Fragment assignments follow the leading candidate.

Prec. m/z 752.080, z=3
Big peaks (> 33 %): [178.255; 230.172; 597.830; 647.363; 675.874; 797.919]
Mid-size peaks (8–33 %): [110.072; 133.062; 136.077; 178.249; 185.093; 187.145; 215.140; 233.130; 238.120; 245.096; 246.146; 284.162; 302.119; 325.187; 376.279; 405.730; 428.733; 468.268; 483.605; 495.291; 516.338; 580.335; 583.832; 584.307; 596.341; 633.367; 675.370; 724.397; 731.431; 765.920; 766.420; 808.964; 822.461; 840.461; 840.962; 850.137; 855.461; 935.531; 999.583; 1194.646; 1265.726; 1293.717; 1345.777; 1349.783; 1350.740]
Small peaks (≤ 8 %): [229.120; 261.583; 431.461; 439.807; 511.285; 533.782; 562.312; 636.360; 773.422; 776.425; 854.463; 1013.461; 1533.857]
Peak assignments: y1 +N (133.062) | y2 +L (246.146) | b6 (935.531) | b6++ (468.268) | b8++ +TS (562.312) | b9 +A (1194.646) | b9++ (597.830) | b10 +V (1293.717) | b10++ (647.363) | b11 +G (1350.740) | b11++ (675.874) | b12++ +P (724.397) | b13++ +M(+15.99) (797.919) | b14++ +L (854.463) | y2-NH3 (229.120) | a10 (1265.726) | GPM(+15.99) internal (302.119) | AVGP internal (325.187) | imm. H (110.072) | whole tag (230.172)
Best hit: (+229.16)-IHRPSDTSAVGPM(+15.99)LVTTLN
Probability: 98%
Calculated monoisotopic mass: 2253.1990 Da
Share of listed intensity explained: 45%
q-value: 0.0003
Measured neutral mass: 2253.218 Da
Order not shown by the fragments: I1-D6, T7-S8, V15-T17

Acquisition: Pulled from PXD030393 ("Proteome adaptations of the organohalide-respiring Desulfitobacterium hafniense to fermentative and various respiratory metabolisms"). The sample was taken from Desulfitobacterium hafniense DCB-2. The protease used was trypsin. Fragmentation was carried out by HCD, with Orbitrap Fusion Lumos as the instrument.